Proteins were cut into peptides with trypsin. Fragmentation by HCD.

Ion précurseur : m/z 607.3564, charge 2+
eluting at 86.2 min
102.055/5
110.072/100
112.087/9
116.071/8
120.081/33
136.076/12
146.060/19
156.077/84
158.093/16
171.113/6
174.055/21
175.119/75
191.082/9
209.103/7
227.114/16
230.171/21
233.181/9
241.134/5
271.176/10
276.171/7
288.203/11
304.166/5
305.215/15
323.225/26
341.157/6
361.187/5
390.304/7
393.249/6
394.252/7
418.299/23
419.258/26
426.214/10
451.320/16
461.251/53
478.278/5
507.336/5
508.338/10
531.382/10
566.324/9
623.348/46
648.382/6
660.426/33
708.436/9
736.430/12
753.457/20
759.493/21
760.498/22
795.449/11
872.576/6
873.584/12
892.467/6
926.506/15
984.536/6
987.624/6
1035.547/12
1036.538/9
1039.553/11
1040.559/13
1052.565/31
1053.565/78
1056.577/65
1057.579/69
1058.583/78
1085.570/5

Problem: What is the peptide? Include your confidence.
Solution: (+304.21)-NFGIW(+3.99)LR
Match probability: 0.90

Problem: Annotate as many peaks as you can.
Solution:
| m/z | ion |
|---|---|
| 112.087 | immonium R-NH3 |
| 120.081 | immonium F |
| 158.093 | y1-NH3 |
| 175.119 | y1 |
| 271.176 | y2-NH3 |
| 288.203 | y2 |
| 305.215 | intact tag |
| 361.187 | int(GIW(+3.99)) |
| 419.258 | b1 |
| 461.251 | y3-NH3 |
| 478.278 | y3 |
| 566.324 | b2 |
| 623.348 | b3 |
| 648.382 | y5 |
| 708.436 | a4 |
| 736.430 | b4 |
| 795.449 | y6 |
| 926.506 | b5 |

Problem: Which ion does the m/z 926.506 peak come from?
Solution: Ion b5 is the peak at m/z 926.506: the first 5 residues (NFGIW), charge 1+.